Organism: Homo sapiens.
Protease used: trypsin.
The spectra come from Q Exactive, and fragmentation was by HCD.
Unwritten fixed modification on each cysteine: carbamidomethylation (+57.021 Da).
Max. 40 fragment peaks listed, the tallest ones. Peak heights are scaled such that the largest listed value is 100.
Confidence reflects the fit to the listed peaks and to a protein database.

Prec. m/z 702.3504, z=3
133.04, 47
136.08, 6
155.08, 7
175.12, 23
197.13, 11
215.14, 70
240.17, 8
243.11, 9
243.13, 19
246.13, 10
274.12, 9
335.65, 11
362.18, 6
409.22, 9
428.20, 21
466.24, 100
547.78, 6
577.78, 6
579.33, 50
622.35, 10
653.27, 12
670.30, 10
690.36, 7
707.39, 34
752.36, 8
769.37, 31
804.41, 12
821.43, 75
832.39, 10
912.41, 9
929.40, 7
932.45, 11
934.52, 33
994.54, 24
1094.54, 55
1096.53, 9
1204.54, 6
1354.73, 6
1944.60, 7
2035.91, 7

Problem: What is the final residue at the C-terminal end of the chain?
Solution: R = arginine.

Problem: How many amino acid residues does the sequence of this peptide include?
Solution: Residue count: 19.

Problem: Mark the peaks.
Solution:
m/z 175.12: y1 +R
m/z 409.22: y3 +SF
m/z 466.24: y4 +G
m/z 579.33: y5 +I
m/z 707.39: y6 +Q
m/z 821.43: y7 +N
m/z 934.52: y8 +I
m/z 1094.54: y9 +C
m/z 547.78: y9^2
m/z 243.13: b2 +EI
m/z 690.36: y6-NH3
m/z 804.41: y7-NH3
m/z 215.14: a2
m/z 155.08: internal PG
m/z 243.11: internal NQ
m/z 246.13: internal IC-CO
m/z 274.12: internal IC
m/z 428.20: internal PGIC
m/z 133.04: C(cam) immonium

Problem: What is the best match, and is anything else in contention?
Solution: EIPGICANGVCINQIGSFR (very strong)

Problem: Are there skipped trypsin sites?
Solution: Zero.

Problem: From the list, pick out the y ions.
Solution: y1, y3, y4, y5, y6, y7, y8 and y9.

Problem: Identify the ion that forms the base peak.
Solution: That peak, m/z 466.24, is y4: the last 4 residues (GSFR), charge 1+.